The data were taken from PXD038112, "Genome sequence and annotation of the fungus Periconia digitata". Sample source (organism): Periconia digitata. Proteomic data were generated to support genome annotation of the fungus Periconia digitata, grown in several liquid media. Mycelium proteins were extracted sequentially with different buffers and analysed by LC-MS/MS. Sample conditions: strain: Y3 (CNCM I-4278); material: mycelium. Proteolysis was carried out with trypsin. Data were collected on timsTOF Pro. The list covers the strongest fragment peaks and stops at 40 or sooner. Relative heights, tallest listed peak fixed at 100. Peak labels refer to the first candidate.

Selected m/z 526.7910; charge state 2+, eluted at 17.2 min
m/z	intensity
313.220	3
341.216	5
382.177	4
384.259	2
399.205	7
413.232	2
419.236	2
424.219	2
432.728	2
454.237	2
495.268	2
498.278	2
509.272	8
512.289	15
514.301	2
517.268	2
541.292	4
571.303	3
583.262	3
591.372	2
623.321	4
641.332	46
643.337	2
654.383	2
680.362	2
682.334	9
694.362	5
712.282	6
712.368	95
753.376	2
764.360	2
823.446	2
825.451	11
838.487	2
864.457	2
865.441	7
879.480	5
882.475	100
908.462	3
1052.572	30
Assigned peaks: 399.21 = y3 +SHR; 512.29 = y4 +I; 641.33 = y5 +E; 712.37 = y6 +A; 825.45 = y7 +L; 413.23 = y7^2+; 882.48 = y8 +G; 498.28 = y9^2+ +I; 341.22 = b4; 541.29 = b6 +AE; 654.38 = b7 +I; 382.18 = y3-NH3; 495.27 = y4-NH3; 623.32 = y5-H2O; 694.36 = y6-H2O; 864.46 = y8-H2O; 865.44 = y8-NH3; 432.73 = y8-H2O^2+; 313.22 = a4; 1052.57 = precursor
Peptide: GIGLAEISHR
Confidence in the match: confident, 99%
PTMs: none | Calculated mass: 1051.5774 Da | Intensity explained: 85% | Source protein: phosphoserine transaminase (PDIGIT_LOCUS7064, A0A9W4XQR0) | Taxon: Periconia digitata